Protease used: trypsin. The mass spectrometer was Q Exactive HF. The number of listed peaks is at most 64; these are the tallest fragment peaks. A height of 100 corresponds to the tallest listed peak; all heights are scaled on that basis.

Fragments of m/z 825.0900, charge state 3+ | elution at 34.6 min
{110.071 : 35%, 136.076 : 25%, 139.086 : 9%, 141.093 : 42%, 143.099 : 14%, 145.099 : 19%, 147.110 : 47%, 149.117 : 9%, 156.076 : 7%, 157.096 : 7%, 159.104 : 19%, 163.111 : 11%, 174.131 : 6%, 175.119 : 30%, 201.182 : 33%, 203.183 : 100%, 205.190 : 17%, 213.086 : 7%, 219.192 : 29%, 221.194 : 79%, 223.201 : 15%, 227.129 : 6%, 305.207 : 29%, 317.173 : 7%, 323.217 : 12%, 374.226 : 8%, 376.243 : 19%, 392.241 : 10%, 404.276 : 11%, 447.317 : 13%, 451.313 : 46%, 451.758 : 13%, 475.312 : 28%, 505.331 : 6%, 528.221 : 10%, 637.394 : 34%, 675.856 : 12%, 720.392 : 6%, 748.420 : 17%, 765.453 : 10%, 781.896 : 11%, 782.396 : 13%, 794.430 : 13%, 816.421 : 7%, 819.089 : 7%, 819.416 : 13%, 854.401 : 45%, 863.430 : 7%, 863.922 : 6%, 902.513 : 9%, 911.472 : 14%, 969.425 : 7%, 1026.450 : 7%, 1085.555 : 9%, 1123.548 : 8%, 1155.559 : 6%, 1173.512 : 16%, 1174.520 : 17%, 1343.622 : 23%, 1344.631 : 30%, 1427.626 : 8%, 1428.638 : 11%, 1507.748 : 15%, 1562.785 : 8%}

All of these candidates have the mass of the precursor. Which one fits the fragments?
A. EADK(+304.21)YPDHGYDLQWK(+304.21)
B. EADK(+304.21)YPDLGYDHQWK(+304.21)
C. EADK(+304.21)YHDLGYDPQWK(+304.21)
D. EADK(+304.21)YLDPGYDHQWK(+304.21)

Answer: B
Tally of matched b and y ions: 10 for A, 12 for B, 8 for C and 10 for D.

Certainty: 99%
Peaks accounted for: 451.313 is y1, 110.071 is immonium H, 637.394 is y2, 136.076 is immonium Y, 748.420 is b4, 911.472 is b5, 782.396 is y10++ iso1, 451.758 is y4++, 819.416 is parent-NH3+++, 675.856 is y8++, 781.896 is y10++, 765.453 is y3, 902.513 is y4, 1123.548 is b7, 1562.785 is y10, 819.089 is parent-H2O+++, 863.430 is y11++